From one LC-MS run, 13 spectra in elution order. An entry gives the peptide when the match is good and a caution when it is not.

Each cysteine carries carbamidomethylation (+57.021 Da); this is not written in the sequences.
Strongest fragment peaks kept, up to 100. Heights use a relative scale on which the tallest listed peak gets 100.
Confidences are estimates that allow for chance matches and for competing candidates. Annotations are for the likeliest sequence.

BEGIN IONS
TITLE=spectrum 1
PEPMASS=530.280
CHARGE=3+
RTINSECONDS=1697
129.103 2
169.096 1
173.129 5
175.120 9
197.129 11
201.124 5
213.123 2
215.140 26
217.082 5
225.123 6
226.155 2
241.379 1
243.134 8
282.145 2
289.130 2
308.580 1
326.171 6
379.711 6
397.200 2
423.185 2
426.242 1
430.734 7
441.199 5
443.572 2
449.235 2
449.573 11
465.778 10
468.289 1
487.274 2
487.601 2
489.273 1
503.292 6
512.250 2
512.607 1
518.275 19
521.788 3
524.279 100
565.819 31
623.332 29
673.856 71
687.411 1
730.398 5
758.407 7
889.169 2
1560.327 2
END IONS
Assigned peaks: 175.120 y1 +R, 503.292 y4 +AKE, 687.411 y6 +AL, 465.778 y8^2+ +SR, 565.819 y10^2+ +AE, 623.332 y11^2+ +D, 673.856 y12^2+ +T, 449.573 y12^3+, 730.398 y13^2+ +L, 243.134 b2 +EL, 521.788 y9-NH3^2+, 225.123 b2-H2O, 326.171 b3-H2O, 441.199 b4-H2O, 215.140 a2, 524.279 precursor-H2O^3+, 217.082 internal TD
Putative peptide: ELTDAESRALAKER
Confidence in the match: very likely, 90%

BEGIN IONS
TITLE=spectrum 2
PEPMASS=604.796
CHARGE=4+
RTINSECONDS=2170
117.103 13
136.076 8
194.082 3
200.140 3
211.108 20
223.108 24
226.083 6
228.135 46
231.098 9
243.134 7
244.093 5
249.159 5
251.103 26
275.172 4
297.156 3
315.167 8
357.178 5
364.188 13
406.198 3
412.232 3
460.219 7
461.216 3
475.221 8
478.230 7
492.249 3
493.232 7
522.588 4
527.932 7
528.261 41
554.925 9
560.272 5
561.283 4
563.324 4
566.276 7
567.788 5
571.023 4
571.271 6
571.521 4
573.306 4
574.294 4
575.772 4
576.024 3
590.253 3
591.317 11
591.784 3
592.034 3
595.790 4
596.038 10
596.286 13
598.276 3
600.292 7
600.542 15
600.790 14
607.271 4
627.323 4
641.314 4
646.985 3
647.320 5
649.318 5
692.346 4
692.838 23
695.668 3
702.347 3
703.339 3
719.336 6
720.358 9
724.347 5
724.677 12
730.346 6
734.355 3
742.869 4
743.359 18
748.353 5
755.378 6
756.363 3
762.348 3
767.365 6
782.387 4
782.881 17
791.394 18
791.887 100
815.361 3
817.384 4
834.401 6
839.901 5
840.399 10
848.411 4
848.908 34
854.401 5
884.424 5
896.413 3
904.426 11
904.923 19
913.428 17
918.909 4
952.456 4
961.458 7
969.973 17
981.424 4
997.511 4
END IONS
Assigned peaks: 275.172 y2 +QK, 412.232 y3 +H, 627.323 y5 +SQ, 755.378 y6 +Q, 884.424 y7 +Q(+0.98), 997.511 y8 +L, 567.788 y9^2+ +H, 649.318 y10^2+ +Y, 692.838 y11^2+ +S, 743.359 y12^2+ +T, 791.887 y13^2+ +P, 528.261 y13^3+, 848.908 y14^2+ +N, 566.276 y14^3+, 913.428 y15^2+ +E, 969.973 y16^2+ +L, 646.985 y16^3+, 730.346 y18^3+ +SY, 228.135 b2 +VQ, 315.167 b3 +S, 478.230 b4 +Y, 591.317 b5 +L, 720.358 b6 +E, 834.401 b7 +N, 734.355 y12-H2O^2+, 782.881 y13-H2O^2+, 839.901 y14-H2O^2+, 840.399 y14-NH3^2+, 904.426 y15-H2O^2+, 904.923 y15-NH3^2+, 961.458 y16-NH3^2+, 211.108 b2-NH3, 297.156 b3-H2O, 460.219 b4-H2O, 573.306 b5-H2O, 574.294 b5-NH3, 702.347 b6-H2O, 703.339 b6-NH3, 200.140 a2, 563.324 a5, 600.292 precursor-H2O^4+, 600.542 precursor-NH3^4+, 223.108 internal SY-CO, 226.083 internal EN-H2O, 243.134 internal LE, 244.093 internal EN, 251.103 internal SY, 357.178 internal LEN, 364.188 internal SYL, 406.198 internal YLE, 492.249 internal QSYL, 493.232 internal SYLE, 136.076 imm. Y, 600.790 precursor-NH3^4+ M+1, 647.320 y16^3+ M+1
Putative peptide: VQSYLENPTSYHLQ(+0.98)QSQHQK
Confidence in the match: likely, 70%
Close rivals: VQSYLENPTSYHLQQ(+0.98)SQHQK, long shot, 30%

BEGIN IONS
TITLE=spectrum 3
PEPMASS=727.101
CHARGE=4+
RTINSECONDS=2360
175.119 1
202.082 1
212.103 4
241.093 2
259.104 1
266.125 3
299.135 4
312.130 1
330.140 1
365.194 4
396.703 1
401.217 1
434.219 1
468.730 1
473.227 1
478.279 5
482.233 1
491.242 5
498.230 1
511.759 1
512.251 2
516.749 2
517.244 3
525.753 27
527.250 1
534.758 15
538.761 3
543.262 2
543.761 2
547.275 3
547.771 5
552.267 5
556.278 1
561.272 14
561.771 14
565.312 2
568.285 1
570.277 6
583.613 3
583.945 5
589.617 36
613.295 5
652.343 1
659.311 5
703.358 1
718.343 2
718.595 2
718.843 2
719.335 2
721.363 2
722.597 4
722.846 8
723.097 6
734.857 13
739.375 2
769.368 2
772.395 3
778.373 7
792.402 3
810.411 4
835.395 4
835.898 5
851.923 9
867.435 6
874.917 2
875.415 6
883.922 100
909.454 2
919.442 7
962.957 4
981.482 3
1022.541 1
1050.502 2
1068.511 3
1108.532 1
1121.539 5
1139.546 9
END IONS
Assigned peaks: 175.119 y1 +R, 401.217 y3 +PE, 659.311 y6 +GSN, 772.395 y7 +I, 909.454 y8 +H, 1022.541 y9 +L, 734.857 y13^2+, 778.373 y14^2+ +S, 835.395 y15^2+ +N, 883.922 y16^2+ +P, 589.617 y16^3+, 919.442 y17^2+ +A, 613.295 y17^3+, 962.957 y18^2+ +S, 266.125 b3 +AGH, 365.194 b4 +V, 478.279 b5 +L, 565.312 b6 +S, 652.343 b7 +S, 739.375 b8 +S, 810.411 b9 +A, 867.435 b10 +G, 434.219 b10^2+, 981.482 b11 +N, 491.242 b11^2+, 1068.511 b12 +S, 534.758 b12^2+, 1139.546 b13 +A, 570.277 b13^2+, 719.335 b16^2+ +PNS, 498.230 y4-NH3, 769.368 y14-H2O^2+, 851.923 y16-CH4SO^2+, 874.917 y16-H2O^2+, 875.415 y16-NH3^2+, 721.363 b8-H2O, 792.402 b9-H2O, 396.703 b9-H2O^2+, 482.233 b11-H2O^2+, 1050.502 b12-H2O, 525.753 b12-H2O^2+, 1121.539 b13-H2O, 561.272 b13-H2O^2+, 722.597 precursor-H2O^4+, 722.846 precursor-NH3^4+, 202.082 internal NS, 212.103 internal PN, 241.093 internal GNS-H2O, 259.104 internal GNS, 299.135 internal PNS, 330.140 internal SAGN, 561.771 b13-H2O^2+ M+1, 723.097 precursor-NH3^4+ M+1, 835.898 y15^2+ M+1
Putative peptide: AGHVLSSSAGNSAPNSPMAM(+15.99)LHIGSNPER
Confidence in the match: toss-up, 55%
Close rivals: AGHVLSSSAGNSAPNSPM(+15.99)AMLHIGSNPER, toss-up, 40%

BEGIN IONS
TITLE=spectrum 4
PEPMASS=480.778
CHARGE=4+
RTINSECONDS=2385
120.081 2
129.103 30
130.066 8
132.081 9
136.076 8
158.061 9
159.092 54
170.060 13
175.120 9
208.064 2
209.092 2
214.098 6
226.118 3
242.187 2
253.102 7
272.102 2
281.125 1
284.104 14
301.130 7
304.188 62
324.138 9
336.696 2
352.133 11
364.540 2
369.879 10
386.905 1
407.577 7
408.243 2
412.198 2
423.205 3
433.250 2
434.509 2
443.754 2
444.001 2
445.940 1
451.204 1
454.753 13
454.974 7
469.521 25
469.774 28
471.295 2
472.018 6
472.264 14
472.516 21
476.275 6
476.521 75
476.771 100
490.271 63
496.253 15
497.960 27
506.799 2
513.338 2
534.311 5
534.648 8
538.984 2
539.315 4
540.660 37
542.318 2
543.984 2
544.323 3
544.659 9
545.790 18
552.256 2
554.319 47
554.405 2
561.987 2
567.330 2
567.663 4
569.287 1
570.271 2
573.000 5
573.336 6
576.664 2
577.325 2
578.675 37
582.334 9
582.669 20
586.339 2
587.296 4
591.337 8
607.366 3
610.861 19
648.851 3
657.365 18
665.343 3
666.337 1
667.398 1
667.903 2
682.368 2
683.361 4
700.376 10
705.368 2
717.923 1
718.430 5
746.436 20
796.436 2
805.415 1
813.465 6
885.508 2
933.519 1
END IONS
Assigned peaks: 175.120 y1 +R, 607.366 y4 +YIR, 304.188 y4^2+, 454.753 y7^2+ +SVD, 490.271 y8^2+ +A, 554.319 y9^2+ +K, 369.879 y9^3+, 610.861 y10^2+ +L, 407.577 y10^3+, 667.398 y11^2+ +I, 717.923 y12^2+ +T, 746.436 y13^2+ +G, 497.960 y13^3+, 540.660 y14^3+ +K, 578.675 y15^3+ +N, 301.130 b2 +WN, 587.296 b5 +KGT, 700.376 b6 +I, 813.465 b7 +L, 506.799 b9^2+ +KA, 657.365 b12^2+ +SVD, 582.669 b15^3+ +YIR, 705.368 y5-NH3, 284.104 b2-NH3, 412.198 b3-NH3, 569.287 b5-H2O, 570.271 b5-NH3, 682.368 b6-H2O, 796.436 b7-NH3, 591.337 b11-NH3^2+, 648.851 b12-NH3^2+, 476.275 precursor-H2O^4+, 476.521 precursor-NH3^4+, 242.187 internal LK, 136.076 imm. Y, 159.092 imm. W, 476.771 precursor-NH3^4+ M+1, 667.903 y11^2+ M+1
Putative peptide: WNKGTILKASVDYIRR
Confidence in the match: near certain, 99%

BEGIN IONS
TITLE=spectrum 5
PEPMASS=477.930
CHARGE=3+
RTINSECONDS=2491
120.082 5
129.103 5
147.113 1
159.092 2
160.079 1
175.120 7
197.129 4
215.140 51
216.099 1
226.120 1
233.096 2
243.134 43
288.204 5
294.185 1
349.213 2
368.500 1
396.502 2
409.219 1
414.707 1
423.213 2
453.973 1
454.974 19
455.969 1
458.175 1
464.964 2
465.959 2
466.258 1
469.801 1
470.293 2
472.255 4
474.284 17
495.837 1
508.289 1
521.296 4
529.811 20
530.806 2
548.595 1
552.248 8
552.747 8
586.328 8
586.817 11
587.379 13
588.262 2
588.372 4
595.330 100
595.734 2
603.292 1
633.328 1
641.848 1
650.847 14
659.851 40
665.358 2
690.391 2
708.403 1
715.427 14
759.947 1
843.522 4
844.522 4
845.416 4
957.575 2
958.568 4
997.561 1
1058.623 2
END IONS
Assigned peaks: 175.120 y1 +R, 288.204 y2 +L, 474.284 y3 +W, 294.185 y4^2+ +L, 715.427 y5 +Q, 843.522 y6 +K, 957.575 y7 +N, 1058.623 y8 +T, 529.811 y8^2+, 595.330 y9^2+ +M, 659.851 y10^2+ +E, 243.134 b2 +LE, 845.416 b7, 423.213 b7^2+, 521.296 y8-NH3^2+, 586.328 y9-H2O^2+, 586.817 y9-NH3^2+, 650.847 y10-H2O^2+, 215.140 a2, 472.255 precursor-NH3^3+, 216.099 internal TN, 233.096 internal MT, 159.092 imm. W, 844.522 y6 M+1
Putative peptide: LEMTNKQLWLR
Confidence in the match: very likely, 90%

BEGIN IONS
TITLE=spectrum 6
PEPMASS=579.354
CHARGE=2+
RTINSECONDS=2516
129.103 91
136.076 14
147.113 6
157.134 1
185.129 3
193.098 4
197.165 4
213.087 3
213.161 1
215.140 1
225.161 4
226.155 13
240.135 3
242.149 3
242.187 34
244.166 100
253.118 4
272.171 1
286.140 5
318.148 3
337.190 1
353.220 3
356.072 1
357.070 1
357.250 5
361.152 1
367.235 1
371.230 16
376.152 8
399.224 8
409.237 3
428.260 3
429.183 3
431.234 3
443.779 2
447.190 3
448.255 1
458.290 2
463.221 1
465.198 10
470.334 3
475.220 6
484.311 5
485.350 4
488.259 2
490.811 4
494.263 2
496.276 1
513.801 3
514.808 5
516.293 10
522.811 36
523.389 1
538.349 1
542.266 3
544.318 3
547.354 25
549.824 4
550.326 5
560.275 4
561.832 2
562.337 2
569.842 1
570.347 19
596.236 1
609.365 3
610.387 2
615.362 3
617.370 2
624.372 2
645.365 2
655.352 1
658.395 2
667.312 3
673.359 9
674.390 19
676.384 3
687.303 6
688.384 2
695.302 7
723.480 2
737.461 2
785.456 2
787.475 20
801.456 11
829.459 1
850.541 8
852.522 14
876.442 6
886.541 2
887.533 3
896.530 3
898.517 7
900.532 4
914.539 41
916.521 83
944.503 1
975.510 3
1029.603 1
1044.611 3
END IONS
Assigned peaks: 147.113 y1 +K, 244.166 y2 +P, 357.250 y3 +I, 470.334 y4 +L, 617.370 y5 +M(+15.99), 674.390 y6 +G, 787.475 y7 +L, 916.521 y8 +E, 1044.611 y9 +K, 522.811 y9^2+, 242.187 b2 +IK, 371.230 b3 +E, 484.311 b4 +L, 801.456 b7 +GM(+15.99)L, 914.539 b8 +I, 129.103 y1-H2O, 226.155 y2-H2O, 723.480 y7-CH4SO, 852.522 y8-CH4SO, 490.811 y9-CH4SO^2+, 513.801 y9-H2O^2+, 225.161 b2-NH3, 353.220 b3-H2O, 624.372 b6-CH4SO, 737.461 b7-CH4SO, 850.541 b8-CH4SO, 896.530 b8-H2O, 886.541 a8, 547.354 precursor-CH4SO^2+, 570.347 precursor-H2O^2+, 318.148 internal LGM(+15.99), 431.234 internal LGM(+15.99)L, 447.190 internal ELGM(+15.99)
Putative peptide: IKELGM(+15.99)LIPK
Confidence in the match: near certain, 99%

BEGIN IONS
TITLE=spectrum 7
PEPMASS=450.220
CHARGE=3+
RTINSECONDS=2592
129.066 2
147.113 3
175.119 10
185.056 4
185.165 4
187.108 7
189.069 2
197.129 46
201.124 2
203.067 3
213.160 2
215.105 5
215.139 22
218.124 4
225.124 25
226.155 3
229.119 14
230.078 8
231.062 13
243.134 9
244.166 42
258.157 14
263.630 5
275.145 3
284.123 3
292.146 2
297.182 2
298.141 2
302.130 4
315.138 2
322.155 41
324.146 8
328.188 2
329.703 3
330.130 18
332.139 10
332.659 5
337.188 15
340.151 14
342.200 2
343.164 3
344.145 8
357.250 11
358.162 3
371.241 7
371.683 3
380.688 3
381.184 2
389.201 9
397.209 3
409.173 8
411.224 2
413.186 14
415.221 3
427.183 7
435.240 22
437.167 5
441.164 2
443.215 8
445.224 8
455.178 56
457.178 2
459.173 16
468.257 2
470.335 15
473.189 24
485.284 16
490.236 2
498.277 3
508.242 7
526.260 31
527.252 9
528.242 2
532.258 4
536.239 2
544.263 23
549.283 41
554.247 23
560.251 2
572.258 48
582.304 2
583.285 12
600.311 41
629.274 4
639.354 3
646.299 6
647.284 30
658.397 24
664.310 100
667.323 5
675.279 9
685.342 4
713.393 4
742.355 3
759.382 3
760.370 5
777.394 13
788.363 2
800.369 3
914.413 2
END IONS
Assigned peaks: 175.119 y1 +R, 322.155 y2 +M(+15.99), 435.240 y3 +I, 218.124 y3^2+, 549.283 y4 +N, 275.145 y4^2+, 664.310 y5 +D, 332.659 y5^2+, 777.394 y6 +I, 389.201 y6^2+, 243.134 b2 +EL, 358.162 b3 +D, 473.189 b4 +D, 572.258 b5 +V, 685.342 b6 +I, 800.369 b7 +D, 914.413 b8 +N, 258.157 y2-CH4SO, 371.241 y3-CH4SO, 485.284 y4-CH4SO, 532.258 y4-NH3, 600.311 y5-CH4SO, 646.299 y5-H2O, 647.284 y5-NH3, 324.146 y5-NH3^2+, 713.393 y6-CH4SO, 759.382 y6-H2O, 760.370 y6-NH3, 380.688 y6-NH3^2+, 225.124 b2-H2O, 340.151 b3-H2O, 455.178 b4-H2O, 554.247 b5-H2O, 215.139 a2, 544.263 a5, 185.165 internal VI-CO, 187.108 internal DV-CO, 201.124 internal LD-CO, 203.067 internal DD-CO, 213.160 internal VI, 215.105 internal DV, 229.119 internal LD, 230.078 internal DN, 231.062 internal DD, 328.188 internal DVI, 330.130 internal DDV, 343.164 internal IDN, 344.145 internal LDD, 443.215 internal LDDV
Putative peptide: ELDDVIDNIM(+15.99)R
Confidence in the match: near certain, 99%

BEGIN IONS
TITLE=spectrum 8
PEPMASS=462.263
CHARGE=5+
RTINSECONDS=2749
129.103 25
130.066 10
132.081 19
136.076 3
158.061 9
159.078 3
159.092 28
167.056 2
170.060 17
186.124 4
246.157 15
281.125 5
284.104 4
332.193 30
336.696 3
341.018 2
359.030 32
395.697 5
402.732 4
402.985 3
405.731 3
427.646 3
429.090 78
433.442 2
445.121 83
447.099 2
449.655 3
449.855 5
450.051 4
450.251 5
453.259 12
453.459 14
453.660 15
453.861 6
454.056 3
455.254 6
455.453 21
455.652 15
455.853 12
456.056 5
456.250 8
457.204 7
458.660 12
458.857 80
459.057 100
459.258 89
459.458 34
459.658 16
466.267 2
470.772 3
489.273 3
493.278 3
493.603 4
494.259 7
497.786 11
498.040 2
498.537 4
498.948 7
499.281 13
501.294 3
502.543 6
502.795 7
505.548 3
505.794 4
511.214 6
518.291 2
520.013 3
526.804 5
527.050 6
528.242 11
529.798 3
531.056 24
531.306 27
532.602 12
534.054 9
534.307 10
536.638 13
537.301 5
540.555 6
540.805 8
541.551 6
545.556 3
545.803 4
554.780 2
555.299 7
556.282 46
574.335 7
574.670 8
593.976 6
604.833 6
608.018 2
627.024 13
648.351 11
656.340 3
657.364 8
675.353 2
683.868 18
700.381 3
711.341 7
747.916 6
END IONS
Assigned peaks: 497.786 y7^2+, 332.193 y7^3+, 555.299 y8^2+ +D, 604.833 y9^2+ +V, 648.351 y10^2+ +S, 683.868 y11^2+ +A, 456.250 y11^3+, 747.916 y12^2+ +K, 498.948 y12^3+, 536.638 y13^3+ +L, 574.335 y14^3+ +I, 608.018 y15^3+ +T, 627.024 y16^3+ +G, 700.381 b6, 657.364 b12^2+, 129.103 y1-H2O, 489.273 y7-NH3^2+, 675.353 y11-NH3^2+, 284.104 b2-NH3, 458.660 precursor-H2O^5+, 458.857 precursor-NH3^5+, 136.076 imm. Y, 159.092 imm. W, 459.057 precursor-NH3^5+ M+1, 459.258 precursor-NH3^5+ M+2, 459.458 precursor-NH3^5+ M+3, 574.670 y14^3+ M+1
Putative peptide: WNKGTILKASVDYIRRMQK
Confidence in the match: near certain, 99%

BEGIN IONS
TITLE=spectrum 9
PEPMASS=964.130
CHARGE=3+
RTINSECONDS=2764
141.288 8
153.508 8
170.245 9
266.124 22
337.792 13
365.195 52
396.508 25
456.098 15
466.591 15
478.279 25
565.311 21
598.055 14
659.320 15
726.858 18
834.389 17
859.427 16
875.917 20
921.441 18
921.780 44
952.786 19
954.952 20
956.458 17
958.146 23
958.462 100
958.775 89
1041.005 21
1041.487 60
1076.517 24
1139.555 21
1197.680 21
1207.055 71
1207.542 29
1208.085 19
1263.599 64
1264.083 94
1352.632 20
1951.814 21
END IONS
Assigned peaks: 659.320 y6, 726.858 y13^2+, 875.917 y16^2+ +PNS, 954.952 y18^2+ +SA, 1076.517 y21^2+ +AGN(+0.98), 1207.055 y24^2+ +SSS, 1263.599 y25^2+ +L, 921.441 y27^3+ +HV, 266.124 b3 +AGH, 365.195 b4 +V, 478.279 b5 +L, 565.311 b6 +S, 958.462 precursor-NH3^3+, 921.780 y27^3+ M+1
Putative peptide: AGHVLSSSAGN(+0.98)SAPNSPMAMLHIGSNPER
Confidence in the match: toss-up, 55%
Close rivals: AGHVLSSSAGNSAPN(+0.98)SPMAMLHIGSNPER, long shot, 35%

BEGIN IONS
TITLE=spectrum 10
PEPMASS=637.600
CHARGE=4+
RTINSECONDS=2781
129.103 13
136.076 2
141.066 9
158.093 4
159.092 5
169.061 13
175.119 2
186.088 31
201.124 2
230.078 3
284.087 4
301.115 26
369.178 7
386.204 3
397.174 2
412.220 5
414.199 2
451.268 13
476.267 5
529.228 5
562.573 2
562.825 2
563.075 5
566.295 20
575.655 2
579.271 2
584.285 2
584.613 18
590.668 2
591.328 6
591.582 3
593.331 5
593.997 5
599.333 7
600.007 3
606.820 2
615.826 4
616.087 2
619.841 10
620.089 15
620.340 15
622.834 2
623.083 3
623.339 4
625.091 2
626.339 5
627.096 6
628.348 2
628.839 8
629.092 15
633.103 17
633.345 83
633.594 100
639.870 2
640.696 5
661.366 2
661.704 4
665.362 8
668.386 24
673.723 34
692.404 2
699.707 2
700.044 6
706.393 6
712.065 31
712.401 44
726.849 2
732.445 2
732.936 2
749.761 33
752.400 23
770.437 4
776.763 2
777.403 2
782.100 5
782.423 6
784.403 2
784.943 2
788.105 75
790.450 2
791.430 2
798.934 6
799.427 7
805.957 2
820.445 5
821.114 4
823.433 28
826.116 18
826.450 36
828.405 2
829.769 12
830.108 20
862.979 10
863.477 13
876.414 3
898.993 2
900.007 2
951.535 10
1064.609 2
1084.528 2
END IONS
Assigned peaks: 175.119 y1 +R, 451.268 y3 +YI, 566.295 y4 +D, 665.362 y5 +V, 752.400 y6 +S, 823.433 y7 +A, 412.220 y7^2+, 951.535 y8 +K, 476.267 y8^2+, 1064.609 y9 +L, 639.870 y11^2+ +TI, 668.386 y12^2+ +G, 732.445 y13^2+ +K, 640.696 y16^3+ +RWN, 673.723 y17^3+ +V, 712.065 y18^3+ +D, 749.761 y19^3+ +L, 562.573 y19^4+, 788.105 y20^3+ +D, 591.328 y20^4+, 826.116 y21^3+ +N, 619.841 y21^4+, 186.088 b2 +AN, 301.115 b3 +D, 414.199 b4 +L, 529.228 b5 +D, 784.403 b7 +VR, 1084.528 b9 +WN, 606.820 b10^2+ +K, 798.934 b14^2+, 862.979 b15^2+ +K, 575.655 b15^3+, 599.333 b16^3+ +A, 628.348 b17^3+ +S, 661.366 b18^3+ +V, 699.707 b19^3+ +D, 169.061 b2-NH3, 284.087 b3-NH3, 397.174 b4-NH3, 158.093 a2, 386.204 a4, 633.103 precursor-H2O^4+, 633.345 precursor-NH3^4+, 230.078 internal ND, 136.076 imm. Y, 159.092 imm. W, 562.825 y19^4+ M+1, 563.075 y19^4+ M+2, 591.582 y20^4+ M+1, 620.089 y21^4+ M+1, 620.340 y21^4+ M+2, 633.594 precursor-NH3^4+ M+1, 661.704 b18^3+ M+1, 712.401 y18^3+ M+1, 826.450 y21^3+ M+1, 863.477 b15^2+ M+1
Putative peptide: ANDLDVRWNKGTILKASVDYIR
Confidence in the match: near certain, 99%

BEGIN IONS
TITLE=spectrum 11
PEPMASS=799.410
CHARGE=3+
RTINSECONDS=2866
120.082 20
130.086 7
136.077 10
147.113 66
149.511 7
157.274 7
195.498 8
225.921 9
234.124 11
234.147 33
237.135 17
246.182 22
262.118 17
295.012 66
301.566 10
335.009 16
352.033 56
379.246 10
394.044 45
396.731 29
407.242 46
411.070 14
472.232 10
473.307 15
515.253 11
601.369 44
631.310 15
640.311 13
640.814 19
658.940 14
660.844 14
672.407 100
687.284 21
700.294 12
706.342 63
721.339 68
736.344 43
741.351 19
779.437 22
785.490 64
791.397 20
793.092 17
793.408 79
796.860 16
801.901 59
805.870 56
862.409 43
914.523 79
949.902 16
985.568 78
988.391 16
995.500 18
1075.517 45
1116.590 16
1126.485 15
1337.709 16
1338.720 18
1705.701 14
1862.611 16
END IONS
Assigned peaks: 147.113 y1 +K, 246.182 y2 +V, 473.307 y4 +QV, 601.369 y5 +Q, 672.407 y6 +A, 785.490 y7 +L, 914.523 y8 +E, 985.568 y9 +A, 1116.590 y10 +M, 801.901 y15^2+, 237.135 b2 +VH, 407.242 b4 +GL, 793.408 b8, 640.311 b13^2+, 741.351 b15^2+ +MA, 805.870 b16^2+ +E, 862.409 b17^2+ +L, 1075.517 b21^2+, 130.086 y1-NH3, 631.310 b13-H2O^2+, 796.860 b16-H2O^2+, 379.246 a4, 640.814 b13^2+ M+1
Putative peptide: VHGLPTTSPSGMNMAELAQQVVK selected as M+1
Confidence in the match: very likely, 90%

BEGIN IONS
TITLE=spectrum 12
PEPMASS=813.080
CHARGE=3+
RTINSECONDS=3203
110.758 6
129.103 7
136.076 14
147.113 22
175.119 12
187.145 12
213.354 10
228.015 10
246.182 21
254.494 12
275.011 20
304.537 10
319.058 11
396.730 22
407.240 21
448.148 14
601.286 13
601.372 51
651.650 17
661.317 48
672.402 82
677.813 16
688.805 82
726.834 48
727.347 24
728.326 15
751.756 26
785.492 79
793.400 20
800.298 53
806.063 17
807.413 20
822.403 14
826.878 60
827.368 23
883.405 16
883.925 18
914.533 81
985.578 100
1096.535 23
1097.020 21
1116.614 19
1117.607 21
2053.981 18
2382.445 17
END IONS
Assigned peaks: 147.113 y1 +K, 246.182 y2 +V, 601.372 y5 +QQV, 672.402 y6 +A, 785.492 y7 +L, 914.533 y8 +E, 985.578 y9 +A, 1116.614 y10 +M, 661.317 b13^2+, 726.834 b14^2+ +M, 826.878 b16^2+ +AE, 1096.535 b21^2+, 129.103 y1-H2O, 793.400 y15-NH3^2+, 807.413 precursor-NH3^3+
Putative peptide: (+42.01)-VHGLPTTSPSGMNMAELAQQVVK
Confidence in the match: very likely, 90%

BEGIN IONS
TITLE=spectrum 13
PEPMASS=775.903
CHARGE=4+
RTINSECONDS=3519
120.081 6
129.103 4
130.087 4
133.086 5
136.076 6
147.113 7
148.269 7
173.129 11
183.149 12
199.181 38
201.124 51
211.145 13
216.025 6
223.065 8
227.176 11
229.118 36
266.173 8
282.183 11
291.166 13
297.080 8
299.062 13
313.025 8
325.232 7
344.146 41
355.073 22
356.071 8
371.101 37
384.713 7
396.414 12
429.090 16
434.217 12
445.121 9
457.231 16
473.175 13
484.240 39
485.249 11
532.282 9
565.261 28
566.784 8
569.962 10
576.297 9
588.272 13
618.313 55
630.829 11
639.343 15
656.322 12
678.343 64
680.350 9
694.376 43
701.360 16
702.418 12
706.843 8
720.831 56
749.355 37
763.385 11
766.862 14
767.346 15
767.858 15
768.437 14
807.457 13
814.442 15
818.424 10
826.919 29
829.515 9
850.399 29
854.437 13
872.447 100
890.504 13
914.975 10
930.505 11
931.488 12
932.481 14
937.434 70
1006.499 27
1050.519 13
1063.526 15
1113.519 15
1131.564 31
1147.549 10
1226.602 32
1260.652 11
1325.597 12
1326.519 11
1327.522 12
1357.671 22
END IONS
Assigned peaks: 147.113 y1 +K, 618.313 y6, 749.355 y7 +M, 850.399 y8 +T, 937.434 y9 +S, 1050.519 y10 +L, 1260.652 y12 +PL, 630.829 y12^2+, 872.447 y17^2+, 229.118 b2 +DL, 344.146 b3 +D, 457.231 b4 +L, 588.272 b5 +M, 701.360 b6 +L, 814.442 b7 +L, 129.103 y1-H2O, 130.087 y1-NH3, 1113.519 b10-H2O, 1226.602 b11-H2O, 201.124 a2, 282.183 internal PLA, 484.240 internal PLASD
Putative peptide: DLDLMLLDDSLLPLASDPLLSTMSPEASK
Confidence in the match: near certain, 99%

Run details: In terms of species, the sample is from Homo sapiens. Protease: trypsin. For these spectra the fragmentation method was HCD.